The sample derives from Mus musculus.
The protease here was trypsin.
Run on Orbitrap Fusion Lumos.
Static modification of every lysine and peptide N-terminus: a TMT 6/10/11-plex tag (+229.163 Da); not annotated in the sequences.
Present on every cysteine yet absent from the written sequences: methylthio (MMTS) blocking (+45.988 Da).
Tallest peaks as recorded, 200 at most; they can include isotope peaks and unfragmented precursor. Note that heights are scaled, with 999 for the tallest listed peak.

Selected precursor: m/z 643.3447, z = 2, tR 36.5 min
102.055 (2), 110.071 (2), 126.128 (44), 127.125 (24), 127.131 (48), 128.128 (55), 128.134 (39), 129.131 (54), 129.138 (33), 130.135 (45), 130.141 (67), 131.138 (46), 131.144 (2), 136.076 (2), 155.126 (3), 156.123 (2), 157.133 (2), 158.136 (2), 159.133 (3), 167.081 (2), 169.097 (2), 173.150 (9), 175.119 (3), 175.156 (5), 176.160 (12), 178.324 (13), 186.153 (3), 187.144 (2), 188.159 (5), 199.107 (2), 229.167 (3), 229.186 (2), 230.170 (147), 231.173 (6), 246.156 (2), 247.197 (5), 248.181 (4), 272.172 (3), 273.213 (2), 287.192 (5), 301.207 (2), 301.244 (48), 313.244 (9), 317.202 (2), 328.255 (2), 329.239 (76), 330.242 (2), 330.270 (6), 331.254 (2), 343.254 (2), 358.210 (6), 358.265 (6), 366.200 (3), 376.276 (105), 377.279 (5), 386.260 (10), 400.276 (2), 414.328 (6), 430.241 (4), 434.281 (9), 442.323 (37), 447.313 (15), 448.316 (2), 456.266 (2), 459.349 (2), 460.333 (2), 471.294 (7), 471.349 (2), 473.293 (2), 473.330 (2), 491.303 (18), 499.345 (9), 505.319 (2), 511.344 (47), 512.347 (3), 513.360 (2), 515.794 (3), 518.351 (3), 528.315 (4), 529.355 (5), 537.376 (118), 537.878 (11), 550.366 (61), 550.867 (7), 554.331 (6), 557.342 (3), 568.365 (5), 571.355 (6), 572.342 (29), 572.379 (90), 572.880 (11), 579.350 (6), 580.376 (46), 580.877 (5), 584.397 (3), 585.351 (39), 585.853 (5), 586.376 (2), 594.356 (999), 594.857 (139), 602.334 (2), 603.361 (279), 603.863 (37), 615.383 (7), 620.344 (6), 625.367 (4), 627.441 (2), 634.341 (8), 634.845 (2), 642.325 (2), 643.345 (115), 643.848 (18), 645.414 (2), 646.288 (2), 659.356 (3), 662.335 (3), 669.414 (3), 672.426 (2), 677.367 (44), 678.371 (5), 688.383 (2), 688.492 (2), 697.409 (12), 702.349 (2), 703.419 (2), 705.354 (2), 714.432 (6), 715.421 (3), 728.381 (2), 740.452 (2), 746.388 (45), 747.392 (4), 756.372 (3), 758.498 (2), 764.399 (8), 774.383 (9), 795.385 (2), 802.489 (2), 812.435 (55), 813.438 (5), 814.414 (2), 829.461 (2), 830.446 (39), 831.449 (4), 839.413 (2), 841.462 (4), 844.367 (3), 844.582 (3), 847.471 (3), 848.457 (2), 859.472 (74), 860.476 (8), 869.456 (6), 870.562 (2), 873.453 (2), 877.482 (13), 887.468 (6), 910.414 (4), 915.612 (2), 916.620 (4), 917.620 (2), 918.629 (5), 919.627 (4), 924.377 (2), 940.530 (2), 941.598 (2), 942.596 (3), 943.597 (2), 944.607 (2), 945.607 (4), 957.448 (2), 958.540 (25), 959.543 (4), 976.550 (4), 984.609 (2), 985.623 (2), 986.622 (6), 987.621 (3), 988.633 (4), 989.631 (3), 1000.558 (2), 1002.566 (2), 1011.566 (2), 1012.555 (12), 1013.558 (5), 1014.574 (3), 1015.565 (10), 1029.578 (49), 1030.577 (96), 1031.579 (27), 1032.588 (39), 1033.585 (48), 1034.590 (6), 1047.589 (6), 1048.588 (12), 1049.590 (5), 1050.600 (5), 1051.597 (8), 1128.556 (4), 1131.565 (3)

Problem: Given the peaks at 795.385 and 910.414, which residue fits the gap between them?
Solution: The gap amounts to 115.029; the matching residue is aspartate (D) at residue mass 115.027.

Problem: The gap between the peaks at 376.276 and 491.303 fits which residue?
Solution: The separation is 115.027, consistent with aspartate (D) at residue mass 115.027.

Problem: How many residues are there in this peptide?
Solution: It has 7 residues.

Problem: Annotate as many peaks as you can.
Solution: 102.055 = imm. E | 126.128 = reporter | 127.125 = reporter | 127.131 = reporter | 128.128 = reporter | 128.134 = reporter | 129.131 = reporter | 129.138 = reporter | 130.135 = reporter | 130.141 = reporter | 131.138 = reporter | 131.144 = reporter | 230.170 = cleaved tag | 231.173 = cleaved tag 13C | 301.244 = a1 | 329.239 = b1 | 330.242 = b1 13C | 358.265 = y1-H2O | 376.276 = y1 | 377.279 = y1 13C | 414.328 = a2 | 430.241 = y6-H3PO4++ | 442.323 = b2 | 473.293 = y2-H2O | 491.303 = y2 | 511.344 = b3-H3PO4 | 512.347 = b3-H3PO4 13C | 568.365 = b4-H3PO4 | 594.356 = precursor-H3PO4++ | 594.857 = precursor-H3PO4++ 13C | 602.334 = y3-H2O | 620.344 = y3 | 634.341 = precursor-H2O++ | 634.845 = precursor-H2O++ 13C | 643.345 = precursor++ | 643.848 = precursor++ 13C | 659.356 = y4-H2O | 677.367 = y4 | 678.371 = y4 13C | 697.409 = b5-H3PO4 | 746.388 = y5-H3PO4 | 747.392 = y5-H3PO4 13C | 795.385 = b5 | 812.435 = b6-H3PO4 | 813.438 = b6-H3PO4 13C | 844.367 = y5 | 859.472 = y6-H3PO4 | 860.476 = y6-H3PO4 13C | 910.414 = b6 | 957.448 = y6

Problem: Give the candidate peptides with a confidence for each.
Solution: VLS[Phospho]GEDK
Conf.: 99%

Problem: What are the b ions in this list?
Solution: b1, b2, b5 and b6.

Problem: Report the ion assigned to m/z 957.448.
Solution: The ion y6 accounts for m/z 957.448: the last 6 residues (LSGEDK), charge 1+.